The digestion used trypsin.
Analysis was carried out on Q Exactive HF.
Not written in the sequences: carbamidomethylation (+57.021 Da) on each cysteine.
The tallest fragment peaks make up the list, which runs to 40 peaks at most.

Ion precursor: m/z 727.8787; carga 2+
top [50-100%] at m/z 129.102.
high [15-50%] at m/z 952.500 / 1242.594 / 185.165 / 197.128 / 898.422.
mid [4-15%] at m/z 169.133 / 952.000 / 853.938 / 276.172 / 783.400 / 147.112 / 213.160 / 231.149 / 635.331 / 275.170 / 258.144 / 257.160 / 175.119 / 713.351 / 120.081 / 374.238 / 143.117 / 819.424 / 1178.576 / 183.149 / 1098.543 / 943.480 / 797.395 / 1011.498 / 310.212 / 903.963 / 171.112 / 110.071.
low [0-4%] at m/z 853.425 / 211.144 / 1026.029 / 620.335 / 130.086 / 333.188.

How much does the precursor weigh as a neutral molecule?
1453.743 Da; that is (m/z − 1.00728) times 2.

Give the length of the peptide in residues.
Peptide length = 14 residues.

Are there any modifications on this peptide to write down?
Negative.

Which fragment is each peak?
- y1 +R, 175.119
- y3 +GT, 333.188
- y6 +TSV, 620.335
- y7 +Y, 783.400
- y8 +D, 898.422
- y10 +SI, 1098.543
- y12 +GS, 1242.594
- b2 +LV, 213.160
- a2, 185.165
- internal VGT, 258.144

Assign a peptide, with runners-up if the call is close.
#1 LVGSSIDYTSVGTR (99%)

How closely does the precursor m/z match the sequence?
With a calculated m/z of 727.8779, the error comes to +1.1 ppm.